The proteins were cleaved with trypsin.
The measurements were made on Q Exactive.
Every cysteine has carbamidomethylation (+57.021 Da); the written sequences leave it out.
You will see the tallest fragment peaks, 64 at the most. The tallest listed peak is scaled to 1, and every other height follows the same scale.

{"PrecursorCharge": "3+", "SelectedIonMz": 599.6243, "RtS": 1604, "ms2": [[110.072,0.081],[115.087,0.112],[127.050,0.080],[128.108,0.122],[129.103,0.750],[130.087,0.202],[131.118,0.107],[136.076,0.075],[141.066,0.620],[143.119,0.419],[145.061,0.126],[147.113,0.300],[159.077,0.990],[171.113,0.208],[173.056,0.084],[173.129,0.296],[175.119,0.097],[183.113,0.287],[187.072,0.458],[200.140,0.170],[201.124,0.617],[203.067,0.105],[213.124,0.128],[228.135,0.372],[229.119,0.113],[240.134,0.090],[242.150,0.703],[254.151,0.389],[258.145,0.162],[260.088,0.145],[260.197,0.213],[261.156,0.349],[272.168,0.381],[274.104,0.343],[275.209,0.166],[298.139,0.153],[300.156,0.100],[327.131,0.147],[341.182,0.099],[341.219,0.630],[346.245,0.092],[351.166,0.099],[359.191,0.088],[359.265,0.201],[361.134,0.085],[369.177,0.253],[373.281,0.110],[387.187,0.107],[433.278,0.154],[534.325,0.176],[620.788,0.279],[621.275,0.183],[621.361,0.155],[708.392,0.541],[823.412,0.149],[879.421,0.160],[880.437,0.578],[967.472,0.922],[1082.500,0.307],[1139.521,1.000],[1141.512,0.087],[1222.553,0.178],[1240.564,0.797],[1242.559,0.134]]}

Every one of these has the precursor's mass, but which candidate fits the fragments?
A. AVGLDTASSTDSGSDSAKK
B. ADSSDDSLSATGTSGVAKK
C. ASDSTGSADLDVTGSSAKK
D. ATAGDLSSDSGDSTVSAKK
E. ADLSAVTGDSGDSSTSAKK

E: ADLSAVTGDSGDSSTSAKK. b and y ion matches: 10 for A, 6 for B, 7 for C, 4 for D and 17 for E.

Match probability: 0.99
Explained peaks: 147.113 = y1, 275.209 = y2, 346.245 = y3, 433.278 = y4, 534.325 = y5, 621.361 = y6, 708.392 = y7, 823.412 = y8, 880.437 = y9, 967.472 = y10, 1082.500 = y11, 1139.521 = y12, 1240.564 = y13, 620.788 = y13²⁺, 187.072 = b2, 300.156 = b3, 387.187 = b4, 129.103 = y1-H2O, 130.087 = y1-NH3, 1222.553 = y13-H2O, 369.177 = b4-H2O, 159.077 = a2, 359.191 = a4, 127.050 = SG-H2O internal, 143.119 = AV-CO internal, 145.061 = SG internal, 171.113 = AV internal, 173.056 = GD internal, 173.129 = LS-CO internal, 183.113 = LS-H2O internal, 200.140 = AK internal, 201.124 = LS internal, 203.067 = DS internal, 229.119 = DL internal, 240.134 = SAV-H2O internal, 258.145 = SAV internal, 260.088 = GDS internal, 274.104 = TGD internal, 361.134 = TGDS internal